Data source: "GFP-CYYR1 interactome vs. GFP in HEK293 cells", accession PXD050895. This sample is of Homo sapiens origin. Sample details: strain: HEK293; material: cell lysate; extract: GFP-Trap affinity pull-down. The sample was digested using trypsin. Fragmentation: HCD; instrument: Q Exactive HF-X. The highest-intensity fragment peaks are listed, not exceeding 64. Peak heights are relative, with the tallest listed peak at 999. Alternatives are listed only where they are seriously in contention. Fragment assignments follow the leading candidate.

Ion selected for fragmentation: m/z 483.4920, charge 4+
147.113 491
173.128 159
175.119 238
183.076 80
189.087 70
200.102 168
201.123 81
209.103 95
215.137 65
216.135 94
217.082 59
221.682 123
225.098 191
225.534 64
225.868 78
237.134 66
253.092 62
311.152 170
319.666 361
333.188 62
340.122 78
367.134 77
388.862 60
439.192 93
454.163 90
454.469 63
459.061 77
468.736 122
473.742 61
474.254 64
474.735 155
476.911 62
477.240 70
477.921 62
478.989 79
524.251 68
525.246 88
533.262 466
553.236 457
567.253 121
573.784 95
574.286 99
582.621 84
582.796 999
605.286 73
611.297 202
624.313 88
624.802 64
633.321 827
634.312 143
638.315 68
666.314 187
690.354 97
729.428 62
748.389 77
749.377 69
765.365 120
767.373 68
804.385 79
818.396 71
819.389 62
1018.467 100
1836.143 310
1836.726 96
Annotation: 147.11: y1, 468.74: y8++, 533.26: y9++, 582.80: y10++, 388.86: y10+++, 633.32: y11++, 804.39: y14++, 611.30: y16+++, 439.19: b4, 553.24: b5, 666.31: b6, 767.37: b7, 216.14: y4-H2O++, 524.25: y9-H2O++, 573.78: y10-H2O++, 574.29: y10-NH3++, 624.31: y11-H2O++, 624.80: b11-H2O++, 478.99: precursor-H2O++++, 173.13: internal TV-CO, 189.09: internal ES-CO, 201.12: internal TV, 215.14: internal LT, 217.08: internal ES, 225.10: internal SH, 253.09: internal HD, 340.12: internal SHD, 367.13: internal HDN
Top hit: VSHDNLTVERDESSSKK, probability 99%
Modified residues: none
Chemical formula: C78H131N25O32
Bond coverage: 9 of 16
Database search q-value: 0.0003
Species: Homo sapiens